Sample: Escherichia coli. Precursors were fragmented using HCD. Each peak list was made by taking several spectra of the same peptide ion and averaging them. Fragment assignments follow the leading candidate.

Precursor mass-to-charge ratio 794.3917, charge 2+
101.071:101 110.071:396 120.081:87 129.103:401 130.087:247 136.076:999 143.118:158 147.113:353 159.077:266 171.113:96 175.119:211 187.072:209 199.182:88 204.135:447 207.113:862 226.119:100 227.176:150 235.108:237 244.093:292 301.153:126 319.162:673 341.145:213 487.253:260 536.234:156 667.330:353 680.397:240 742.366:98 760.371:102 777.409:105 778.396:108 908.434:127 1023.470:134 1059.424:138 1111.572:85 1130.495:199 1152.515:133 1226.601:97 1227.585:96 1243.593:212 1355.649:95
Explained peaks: 110.07: immonium H, 129.10: y1-H2O, 130.09: y1-NH3, 136.08: immonium Y, 143.12: a2, 147.11: y1, 171.11: b2, 226.12: internal PAG, 244.09: internal AGD, 301.15: y3-H2O, 319.16: y3, 341.15: internal PAGD, 487.25: y5, 1023.47: y11-H2O
Likeliest peptide: IGYVNAHGTSTPAGDK (confidence 90%)
Elemental formula: C68H106N20O24
Monoisotopic mass: 1586.7689 Da
Matched intensity: 47%
Bonds covered: 4 of 15
From protein: 3-oxoacyl-[acyl-carrier-protein] synthase 2 (fabF, P0AAI5)
Protein positions: 298-313
Taxon: Escherichia coli
Order not fixed by the main ion series: I1-G2, Y3-T11, P12-A13, G14-D15